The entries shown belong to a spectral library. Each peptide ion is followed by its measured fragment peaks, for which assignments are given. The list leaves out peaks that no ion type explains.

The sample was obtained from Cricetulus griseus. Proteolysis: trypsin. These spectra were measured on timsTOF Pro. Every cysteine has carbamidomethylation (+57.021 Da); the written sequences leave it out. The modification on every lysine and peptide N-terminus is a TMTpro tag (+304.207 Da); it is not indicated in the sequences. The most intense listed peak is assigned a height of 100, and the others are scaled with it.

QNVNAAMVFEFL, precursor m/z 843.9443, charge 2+
```
(104.054) 3 (Imm-M)
(120.082) 91 (Imm-F)
(214.118) 3 (internal NV)
(231.114) 4 (internal MV)
(249.120) 2 (internal FE-CO)
(277.117) 3 (internal FE)
(279.166) 4 (y_2)
(376.183) 3 (internal VFE)
(547.316) 15 (b_2)
(618.383) 3 (a_3)
(646.385) 24 (b_3)
(760.422) 15 (b_4)
(831.459) 78 (b_5)
(874.505) 3 (a_6)
(885.475) 7 (b_6-NH3)
(902.498) 100 (b_6)
(1005.549) 3 (a_7)
(1033.541) 40 (b_7)
(1132.603) 17 (b_8)
```
Probability: 99%

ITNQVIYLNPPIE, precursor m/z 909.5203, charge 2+
```
(136.076) 19 (Imm-Y)
(358.196) 22 (y_3)
(418.296) 10 (b_1)
(437.244) 7 (y_4-H2O)
(455.249) 100 (y_4)
(519.344) 9 (b_2)
(633.396) 7 (b_3)
(761.447) 37 (b_4)
(832.517) 7 (a_5)
(860.510) 39 (b_5)
(900.524) 9 (p-H2O²⁺)
(973.600) 58 (b_6)
(1136.664) 22 (b_7)
```
Probability: 99%

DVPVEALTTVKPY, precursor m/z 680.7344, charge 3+
```
(136.077) 21 (Imm-Y)
(279.132) 12 (y_2)
(305.213) 19 (tag ion)
(326.170) 6 (internal PVE)
(420.242) 24 (b_1)
(491.314) 8 (a_2)
(519.308) 100 (b_2)
(616.355) 12 (b_3)
(633.424) 11 (internal TVK)
(687.435) 13 (a_4)
(711.432) 26 (y_3)
(715.428) 80 (b_4)
(734.474) 18 (internal TTVK)
(844.473) 77 (b_5)
(911.553) 5 (y_5)
(915.509) 49 (b_6)
```
Probability: 99%